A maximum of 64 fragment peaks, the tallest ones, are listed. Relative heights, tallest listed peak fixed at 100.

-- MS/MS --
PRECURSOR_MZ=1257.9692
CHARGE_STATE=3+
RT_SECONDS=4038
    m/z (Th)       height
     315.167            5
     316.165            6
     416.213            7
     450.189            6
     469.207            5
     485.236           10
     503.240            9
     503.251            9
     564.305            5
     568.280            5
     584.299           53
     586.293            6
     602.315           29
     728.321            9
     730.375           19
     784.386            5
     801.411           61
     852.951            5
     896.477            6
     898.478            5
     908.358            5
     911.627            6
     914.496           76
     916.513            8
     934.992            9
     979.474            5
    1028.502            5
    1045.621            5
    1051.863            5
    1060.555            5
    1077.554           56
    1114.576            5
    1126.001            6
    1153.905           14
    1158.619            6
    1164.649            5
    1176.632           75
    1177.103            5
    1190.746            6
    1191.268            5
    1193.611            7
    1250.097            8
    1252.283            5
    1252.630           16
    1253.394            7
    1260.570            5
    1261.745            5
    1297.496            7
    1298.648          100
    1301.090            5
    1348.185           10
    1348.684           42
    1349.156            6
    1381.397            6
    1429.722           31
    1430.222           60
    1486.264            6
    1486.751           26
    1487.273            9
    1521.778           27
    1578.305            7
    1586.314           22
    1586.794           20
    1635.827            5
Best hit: (+57.02)-GSITSVQAIYVPADDLTDPAPATTFAHLDATTVLSR (very low)
Measured neutral mass: 3770.886 Da
Fragment ions:
1298.648  y25++
914.496  b9
1176.632  b11
801.411  b8
1430.222  y27++ isotope
1077.554  b10
584.299  b6-H2O
1429.722  y27++
602.315  b6
1521.778  y29++
1586.794  y15-NH3
730.375  b7
1348.185  y26++
485.236  b5-H2O
503.251  b5
934.992  y18++
416.213  b4
1486.264  y28++
1158.619  b11-H2O
896.477  b9-H2O
784.386  b8-NH3
1252.283  precursor-NH3+++
315.167  b3

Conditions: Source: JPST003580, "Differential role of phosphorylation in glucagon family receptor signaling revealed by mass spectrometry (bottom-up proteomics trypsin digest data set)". Material from Homo sapiens was analysed. Experimental condition: strain: FreeStyle 293-F; material: cells; treatment: GIP (1-42); dose: 1 µM; time: 10 min. The peptides result from digestion with trypsin.